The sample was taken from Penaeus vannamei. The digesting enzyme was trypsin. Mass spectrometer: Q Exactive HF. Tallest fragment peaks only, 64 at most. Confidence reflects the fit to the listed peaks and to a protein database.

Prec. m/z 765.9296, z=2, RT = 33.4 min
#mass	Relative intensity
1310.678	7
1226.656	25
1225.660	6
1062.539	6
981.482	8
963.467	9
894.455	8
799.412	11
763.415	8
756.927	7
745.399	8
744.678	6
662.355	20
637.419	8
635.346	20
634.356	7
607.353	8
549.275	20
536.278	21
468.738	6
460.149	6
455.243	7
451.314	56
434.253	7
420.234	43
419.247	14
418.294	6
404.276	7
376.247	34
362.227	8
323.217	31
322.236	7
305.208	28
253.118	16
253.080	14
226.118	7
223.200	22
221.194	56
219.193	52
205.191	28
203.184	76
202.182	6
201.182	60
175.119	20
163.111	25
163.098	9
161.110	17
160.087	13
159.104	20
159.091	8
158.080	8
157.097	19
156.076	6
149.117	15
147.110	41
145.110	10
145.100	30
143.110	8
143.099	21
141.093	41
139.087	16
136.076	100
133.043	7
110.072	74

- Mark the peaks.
  y1 451.31, b1 420.23, intact tag 305.21, b3 662.36, b2 549.28, b6-18 963.47, b4-18 745.40, b4 763.42, y3 637.42, b6 981.48, b5 894.46, precursor-18^2 756.93, a3 634.36, b7-18 1062.54

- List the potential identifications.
  #1 (itraq8)-DELTMSVK(itraq8), high, 99%

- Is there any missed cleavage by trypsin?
  Zero.

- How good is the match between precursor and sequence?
  Error -9.0 ppm vs. calculated m/z 765.9365.

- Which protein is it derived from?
  Alpha glucosidase (glu, Q9NFY8), residues 843 to 850 (other genes whose proteins hold it: 1).